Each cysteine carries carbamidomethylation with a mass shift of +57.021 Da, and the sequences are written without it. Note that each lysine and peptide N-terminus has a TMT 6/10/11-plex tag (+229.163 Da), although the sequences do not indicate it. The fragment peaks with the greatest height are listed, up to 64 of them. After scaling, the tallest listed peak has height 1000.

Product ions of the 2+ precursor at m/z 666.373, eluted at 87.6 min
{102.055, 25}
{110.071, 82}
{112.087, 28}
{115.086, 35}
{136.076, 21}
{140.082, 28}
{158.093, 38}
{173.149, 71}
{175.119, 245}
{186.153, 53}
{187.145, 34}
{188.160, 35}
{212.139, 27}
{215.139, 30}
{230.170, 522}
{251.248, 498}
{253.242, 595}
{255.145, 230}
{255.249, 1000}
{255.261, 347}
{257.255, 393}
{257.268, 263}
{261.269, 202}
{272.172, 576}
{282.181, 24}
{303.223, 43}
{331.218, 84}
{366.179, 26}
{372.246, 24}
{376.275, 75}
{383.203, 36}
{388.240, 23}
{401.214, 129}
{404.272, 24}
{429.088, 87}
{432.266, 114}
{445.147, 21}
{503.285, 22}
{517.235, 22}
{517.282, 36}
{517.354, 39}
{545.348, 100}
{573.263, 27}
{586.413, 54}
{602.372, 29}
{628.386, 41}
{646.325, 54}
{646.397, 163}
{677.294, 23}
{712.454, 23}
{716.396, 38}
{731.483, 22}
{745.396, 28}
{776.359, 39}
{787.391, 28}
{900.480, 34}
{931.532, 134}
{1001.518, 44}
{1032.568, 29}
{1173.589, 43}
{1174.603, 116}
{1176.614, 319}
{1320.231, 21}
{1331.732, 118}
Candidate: TTLTLGDEPR
Estimated probability: 0.99
Other contenders: none close
PTMs: only the fixed ones; Chemical formula: C54[13C]4H99N14[15N]O20; Explained intensity: 36%; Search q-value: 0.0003; Source protein: Alpha-mannosidase (A0A3Q2G7D0); Location: 626-635; Taxon: Cyprinodon variegatus; Order not shown by the fragments: G6-D7
Peak assignments: 175.119 (y1) | 272.172 (y2) | 401.214 (y3) | 573.263 (y5) | 787.391 (y7) | 900.480 (y8) | 1001.518 (y9) | 331.218 (b1) | 432.266 (b2) | 545.348 (b3) | 646.397 (b4) | 931.532 (b7) | 158.093 (y1-NH3) | 255.145 (y2-NH3) | 383.203 (y3-H2O) | 628.386 (b4-H2O) | 303.223 (a1) | 404.272 (a2) | 517.354 (a3) | 1331.732 (parent) | 102.055 (E immonium) | 112.087 (R-NH3 immonium) | 230.170 (whole tag)

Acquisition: Source organism: Cyprinodon variegatus. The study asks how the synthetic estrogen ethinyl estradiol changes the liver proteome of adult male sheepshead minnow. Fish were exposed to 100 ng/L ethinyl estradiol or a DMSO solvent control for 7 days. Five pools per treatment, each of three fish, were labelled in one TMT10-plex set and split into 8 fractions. Sample details: run type: fraction series; material: liver; sex: male; TMT mix: 5 ethinyl estradiol 100 ng/L pools and 5 solvent control (DMSO) pools; time: 7 days exposure. The digest was prepared with trypsin. Measurements were performed with LTQ Orbitrap Elite as the instrument.